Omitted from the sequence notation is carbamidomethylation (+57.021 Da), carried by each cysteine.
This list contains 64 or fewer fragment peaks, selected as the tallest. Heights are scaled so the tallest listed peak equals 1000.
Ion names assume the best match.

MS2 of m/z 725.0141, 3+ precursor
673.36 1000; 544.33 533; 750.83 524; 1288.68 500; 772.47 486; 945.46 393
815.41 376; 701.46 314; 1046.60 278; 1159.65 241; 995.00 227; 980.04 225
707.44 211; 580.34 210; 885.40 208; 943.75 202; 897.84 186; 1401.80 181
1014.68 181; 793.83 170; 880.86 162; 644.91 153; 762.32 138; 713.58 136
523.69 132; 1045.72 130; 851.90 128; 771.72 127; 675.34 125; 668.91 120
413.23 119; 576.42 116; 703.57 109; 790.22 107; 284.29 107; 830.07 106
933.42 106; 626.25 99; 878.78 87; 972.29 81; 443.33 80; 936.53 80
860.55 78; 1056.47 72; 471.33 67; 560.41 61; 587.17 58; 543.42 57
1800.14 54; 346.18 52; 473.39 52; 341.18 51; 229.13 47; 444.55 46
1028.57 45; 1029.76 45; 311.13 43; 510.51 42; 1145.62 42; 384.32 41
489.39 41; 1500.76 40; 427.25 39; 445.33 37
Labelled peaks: [(284.29, "y2 +VR(+10.01)"), (413.23, "y3 +E"), (544.33, "y4 +M"), (673.36, "y5 +E"), (772.47, "y6 +V"), (885.40, "y7 +L"), (443.33, "y7^2+"), (1014.68, "y8 +E"), (980.04, "y16^2+"), (346.18, "b3 +VDM"), (560.41, "b5 +VD"), (675.34, "b6 +D"), (933.42, "b8 +EE"), (1046.60, "b9 +L"), (523.69, "b9^2+"), (1159.65, "b10 +L"), (580.34, "b10^2+"), (1288.68, "b11 +E"), (644.91, "b11^2+"), (1401.80, "b12 +L"), (701.46, "b12^2+"), (1500.76, "b13 +V"), (750.83, "b13^2+"), (815.41, "b14^2+ +E"), (880.86, "b15^2+ +M"), (945.46, "b16^2+ +E"), (995.00, "b17^2+ +V"), (427.25, "b4-H2O"), (936.53, "b16-H2O^2+")]
Peptide call: VDMVDDEELLELVEMEVR(+10.01)
Confidence: 0.99
Also possible: none
Modified residues: a heavy SILAC label on R18 | Molecular formula: C85[13C]6H151N17[15N]4O35S2 | Calculated monoisotopic mass: 2172.0206 Da | Mass error: -0.0 ppm | Taxon: Staphylococcus aureus | Observed mass: 2172.020 Da

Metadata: Source species: Staphylococcus aureus subsp. aureus str. Newman. Experimental condition: strain: Newman; material: cells; medium: chemically defined medium without methionine; treatment: methionine addition after methionine deprivation; dose: 10 mM methionine. Proteins were digested with trypsin. Expect fragment mass errors of up to 0.5 m/z.